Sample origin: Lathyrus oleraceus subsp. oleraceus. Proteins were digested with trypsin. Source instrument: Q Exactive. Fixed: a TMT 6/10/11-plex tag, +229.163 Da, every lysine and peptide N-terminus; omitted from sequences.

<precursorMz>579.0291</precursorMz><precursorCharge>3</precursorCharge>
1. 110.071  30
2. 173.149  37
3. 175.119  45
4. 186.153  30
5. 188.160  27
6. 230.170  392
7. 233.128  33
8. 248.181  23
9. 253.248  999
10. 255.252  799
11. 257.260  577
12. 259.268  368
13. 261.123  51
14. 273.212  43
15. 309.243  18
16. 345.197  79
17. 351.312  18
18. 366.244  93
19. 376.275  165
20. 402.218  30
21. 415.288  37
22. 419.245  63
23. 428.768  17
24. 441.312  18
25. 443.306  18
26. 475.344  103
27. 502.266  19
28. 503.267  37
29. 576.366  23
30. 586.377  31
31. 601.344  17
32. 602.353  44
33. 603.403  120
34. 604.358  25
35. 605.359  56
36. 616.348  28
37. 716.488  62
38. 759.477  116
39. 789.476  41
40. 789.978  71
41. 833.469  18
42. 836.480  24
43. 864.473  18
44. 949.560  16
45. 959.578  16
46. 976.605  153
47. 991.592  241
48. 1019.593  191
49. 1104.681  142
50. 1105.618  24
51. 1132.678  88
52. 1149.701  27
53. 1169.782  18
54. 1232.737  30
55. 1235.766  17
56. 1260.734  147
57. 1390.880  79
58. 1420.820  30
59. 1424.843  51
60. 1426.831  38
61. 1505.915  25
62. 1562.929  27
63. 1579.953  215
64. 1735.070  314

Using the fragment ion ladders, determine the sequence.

Precursor m/z 579.0291 at 3+ works out to 1734.065 Da neutral mass.

y series (read from the C-terminus; start 19.018, water plus a proton):
y1 376.275: +357.257 = K(+229.16)
y2 475.344: +99.069 = V
y3 603.403: +128.059 = Q
y4 716.488: +113.085 = L/I
y6 976.605: +260.117 = maybe L/I + M(+15.99), or P + Y; order not shown
y8 1390.880: +414.275 = maybe G + K(+229.16); order not shown
Interval from the last y ion to the full peptide (MH+): 344.19 = D with the terminal +229.16

Beginning at a proton (1.007), read the b ions from the N-terminus:
b1 345.197: +344.190 = D with the terminal +229.16
b2 402.218: +57.021 = G
b3 759.477: +357.259 = K(+229.16)
b5 1019.593: +260.116 = maybe L/I + M(+15.99), or P + Y; order not shown
b6 1132.678: +113.085 = L/I
b7 1260.734: +128.056 = Q
Final b -> MH+ less water: 456.33 = maybe K(+229.16) + V; order not shown

Together the steps give DGK[gap 260.116]LQVK, with each open stretch written as its mass. L is written for L/I.

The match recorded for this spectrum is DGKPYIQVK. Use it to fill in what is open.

260.116 = PY (calculated 260.116)
The whole peptide comes to 1734.065 Da, against 1734.065 measured.

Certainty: almost certain, 99%
Identified fragments: 230.170 (intact tag), 345.197 (b1), 376.275 (y1), 402.218 (b2), 428.768 (b4(2+)), 475.344 (y2), 502.266 (PYIQ internal), 586.377 (y3-17), 603.403 (y3), 716.488 (y4), 759.477 (b3), 959.578 (y6-17), 976.605 (y6), 991.592 (a5), 1019.593 (b5), 1104.681 (a6), 1132.678 (b6), 1232.737 (a7), 1260.734 (b7), 1390.880 (y8), 1735.070 (precursor)